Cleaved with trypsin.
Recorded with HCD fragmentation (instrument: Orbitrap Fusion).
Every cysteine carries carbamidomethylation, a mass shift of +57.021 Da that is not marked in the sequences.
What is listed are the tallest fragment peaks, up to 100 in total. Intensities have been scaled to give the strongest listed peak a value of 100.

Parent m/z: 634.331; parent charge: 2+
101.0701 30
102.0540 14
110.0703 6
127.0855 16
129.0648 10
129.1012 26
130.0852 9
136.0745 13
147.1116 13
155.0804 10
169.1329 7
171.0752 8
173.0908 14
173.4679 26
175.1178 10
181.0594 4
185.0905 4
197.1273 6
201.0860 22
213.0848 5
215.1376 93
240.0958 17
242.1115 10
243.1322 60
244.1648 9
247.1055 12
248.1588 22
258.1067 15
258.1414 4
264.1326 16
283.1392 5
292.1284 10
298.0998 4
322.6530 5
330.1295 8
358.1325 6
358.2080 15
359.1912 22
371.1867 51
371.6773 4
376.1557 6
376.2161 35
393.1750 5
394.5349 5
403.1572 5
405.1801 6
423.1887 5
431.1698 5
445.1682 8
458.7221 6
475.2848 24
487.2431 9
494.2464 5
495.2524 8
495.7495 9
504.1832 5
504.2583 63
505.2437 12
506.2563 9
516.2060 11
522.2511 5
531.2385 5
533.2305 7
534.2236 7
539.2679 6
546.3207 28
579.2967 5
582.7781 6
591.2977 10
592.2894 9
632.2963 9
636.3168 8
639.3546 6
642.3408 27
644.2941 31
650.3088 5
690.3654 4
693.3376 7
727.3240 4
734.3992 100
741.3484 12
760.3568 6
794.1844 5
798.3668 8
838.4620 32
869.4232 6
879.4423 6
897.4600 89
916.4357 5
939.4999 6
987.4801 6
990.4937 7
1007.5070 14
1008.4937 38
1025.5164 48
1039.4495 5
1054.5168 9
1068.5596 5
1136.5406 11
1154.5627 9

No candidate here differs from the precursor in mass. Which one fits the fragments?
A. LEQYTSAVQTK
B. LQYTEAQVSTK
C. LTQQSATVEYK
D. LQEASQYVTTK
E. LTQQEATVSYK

It is A, LEQYTSAVQTK. A count of matched b and y ions gives 11 for A, 4 for B, 3 for C, 5 for D and 3 for E.

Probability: 0.99
Peak assignments: y7 734.3992, a2 215.1376, y8 897.4600, y9-H2O++ 504.2583, b2 243.1322, b3 371.1867, y9 1025.5164, y9-NH3 1008.4937, y3 376.2161, Imm-Q 101.0701, y5 546.3207, y1-H2O 129.1012, y4 475.2848, y2 248.1588, y3-NH3 359.1912, int. EQ-H2O 240.0958, int. QY-CO 264.1326, y3-H2O 358.2080, int. EQ 258.1067, Imm-E 102.0540, y9-H2O 1007.5070, y1 147.1116, Imm-Y 136.0745, y10-H2O 1136.5406, int. QY 292.1284, y10 1154.5627, y1-NH3 130.0852, int. QYT 393.1750, int. SAV 258.1414